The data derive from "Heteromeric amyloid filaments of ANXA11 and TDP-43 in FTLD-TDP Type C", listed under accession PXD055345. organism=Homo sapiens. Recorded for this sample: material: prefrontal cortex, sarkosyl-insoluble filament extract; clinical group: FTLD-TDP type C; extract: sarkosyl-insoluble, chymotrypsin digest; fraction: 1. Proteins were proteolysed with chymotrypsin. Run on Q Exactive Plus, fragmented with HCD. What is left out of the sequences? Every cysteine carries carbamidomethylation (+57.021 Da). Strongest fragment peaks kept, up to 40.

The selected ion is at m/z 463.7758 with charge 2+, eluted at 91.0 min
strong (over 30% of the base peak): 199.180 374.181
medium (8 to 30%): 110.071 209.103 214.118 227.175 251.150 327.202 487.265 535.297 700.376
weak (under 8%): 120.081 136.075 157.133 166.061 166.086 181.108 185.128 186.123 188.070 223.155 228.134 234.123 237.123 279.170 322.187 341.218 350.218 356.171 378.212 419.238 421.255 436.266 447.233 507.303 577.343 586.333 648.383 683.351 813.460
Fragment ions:
m/z 199.18: a2
m/z 374.18: y3
m/z 700.38: y6
m/z 110.07: imm. H
m/z 209.10: int. HA
m/z 227.18: b2
m/z 251.15: int. IH
m/z 487.27: y4
m/z 214.12: int. NV
m/z 327.20: int. INV
m/z 120.08: imm. F
m/z 322.19: int. IHA
m/z 166.09: y1
m/z 186.12: int. NV-CO
m/z 341.22: b3
m/z 813.46: y7
m/z 586.33: y5
m/z 350.22: int. VIH
m/z 683.35: y6-NH3
m/z 228.13: int. IN
m/z 356.17: y3-H2O
m/z 223.16: int. IH-CO
m/z 181.11: int. HA-CO
m/z 237.12: y2
m/z 421.26: int. VIHA
Top candidate: LINVIHAF
Probability correct: 99%
Chemical formula: C45H71N11O10 | Explained intensity: 84% | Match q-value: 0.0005 | Protein: Myelin proteolipid protein (PLP1, P60201)